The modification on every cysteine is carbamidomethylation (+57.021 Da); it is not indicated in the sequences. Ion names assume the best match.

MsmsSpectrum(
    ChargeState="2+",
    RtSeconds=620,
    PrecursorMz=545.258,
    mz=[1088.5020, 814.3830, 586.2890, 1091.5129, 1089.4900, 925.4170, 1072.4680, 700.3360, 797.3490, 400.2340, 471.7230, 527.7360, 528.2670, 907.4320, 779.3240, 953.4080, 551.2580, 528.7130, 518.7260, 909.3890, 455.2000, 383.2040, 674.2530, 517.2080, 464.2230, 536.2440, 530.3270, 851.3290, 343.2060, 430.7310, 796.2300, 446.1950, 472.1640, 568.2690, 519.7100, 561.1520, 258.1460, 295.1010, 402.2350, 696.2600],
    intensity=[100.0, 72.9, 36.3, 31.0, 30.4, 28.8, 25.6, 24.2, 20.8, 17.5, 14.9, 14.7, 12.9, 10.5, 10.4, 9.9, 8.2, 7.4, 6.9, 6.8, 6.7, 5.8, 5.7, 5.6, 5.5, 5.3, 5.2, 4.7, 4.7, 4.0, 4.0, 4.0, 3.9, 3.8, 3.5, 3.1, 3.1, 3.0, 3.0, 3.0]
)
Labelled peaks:
343.21,y3+ +PAR
400.23,y4+ +G
586.29,y6+ +GE
700.34,y7+ +N
814.38,y8+ +N
471.72,y9++ +Q
383.20,y4-NH3+
797.35,y8-NH3+
925.42,y9-NH3+
536.24,prec-H2O++
Candidates, best first:
- FQNNGEGPAR [0.99]
Cleavages seen: 6 of 9 | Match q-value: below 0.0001 | Neutral mass: 1088.501 Da

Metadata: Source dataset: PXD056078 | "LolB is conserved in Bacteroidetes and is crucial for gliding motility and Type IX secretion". Species: Flavobacterium johnsoniae. Digest: trypsin. Data acquired on timsTOF Pro.